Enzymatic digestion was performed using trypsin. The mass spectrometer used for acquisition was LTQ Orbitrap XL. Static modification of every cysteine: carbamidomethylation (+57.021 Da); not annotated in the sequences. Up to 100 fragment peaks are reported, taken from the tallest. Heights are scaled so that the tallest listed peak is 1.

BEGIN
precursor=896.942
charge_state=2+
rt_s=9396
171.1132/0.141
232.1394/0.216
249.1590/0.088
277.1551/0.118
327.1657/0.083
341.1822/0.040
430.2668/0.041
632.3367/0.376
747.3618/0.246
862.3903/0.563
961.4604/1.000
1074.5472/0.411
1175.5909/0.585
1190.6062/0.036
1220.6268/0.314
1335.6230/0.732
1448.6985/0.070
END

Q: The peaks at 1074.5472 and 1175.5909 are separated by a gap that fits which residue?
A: Measured gap 101.0437 versus residue mass 101.0477: a match to threonine (T).

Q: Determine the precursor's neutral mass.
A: Applying (m/z − 1.00728) × 2 yields 1791.869 Da.

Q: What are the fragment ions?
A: 232.1394 = y2 +GR | 632.3367 = y6 | 747.3618 = y7 +D | 862.3903 = y8 +D | 961.4604 = y9 +V | 1074.5472 = y10 +I | 1175.5909 = y11 +T | 1335.6230 = y12 +C | 1448.6985 = y13 +L | 171.1132 = b2 +VA | 327.1657 = b4-H2O

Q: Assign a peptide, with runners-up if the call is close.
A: VASSLCTIVDDGTLEGR
Confidence: 99%
Other candidates: none

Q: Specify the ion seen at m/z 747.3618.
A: The ion y7 gives the peak at m/z 747.3618; it corresponds to the last 7 residues (DGTLEGR), charge 1+.

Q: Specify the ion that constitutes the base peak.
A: The signal at m/z 961.4604 corresponds to y9, namely the last 9 residues (VDDGTLEGR), charge 1+.